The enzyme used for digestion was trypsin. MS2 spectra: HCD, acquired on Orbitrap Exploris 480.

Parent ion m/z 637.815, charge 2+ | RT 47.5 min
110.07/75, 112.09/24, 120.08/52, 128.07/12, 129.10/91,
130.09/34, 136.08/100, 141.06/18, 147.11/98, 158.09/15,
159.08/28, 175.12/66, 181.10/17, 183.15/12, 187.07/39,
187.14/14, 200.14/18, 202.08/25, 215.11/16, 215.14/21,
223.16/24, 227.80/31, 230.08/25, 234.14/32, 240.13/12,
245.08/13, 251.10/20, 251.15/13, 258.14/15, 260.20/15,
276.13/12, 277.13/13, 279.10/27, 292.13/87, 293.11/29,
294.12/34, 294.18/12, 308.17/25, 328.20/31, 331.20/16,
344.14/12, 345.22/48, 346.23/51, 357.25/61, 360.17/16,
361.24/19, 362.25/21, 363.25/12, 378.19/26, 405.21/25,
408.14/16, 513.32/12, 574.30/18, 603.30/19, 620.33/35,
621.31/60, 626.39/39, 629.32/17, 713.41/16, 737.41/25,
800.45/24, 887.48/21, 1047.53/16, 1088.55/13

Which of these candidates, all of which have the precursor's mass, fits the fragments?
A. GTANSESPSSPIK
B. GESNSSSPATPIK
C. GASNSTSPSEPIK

Answer: B

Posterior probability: 99%
Assignments: y1-H2O = 129.10 | y1-NH3 = 130.09 | y1 = 147.11 | a2 = 159.08 | b2 = 187.07 | y2 = 260.20 | y3 = 357.25 | y6 = 626.39 | y7 = 713.41 | y8 = 800.45 | y9 = 887.48 | y11 = 1088.55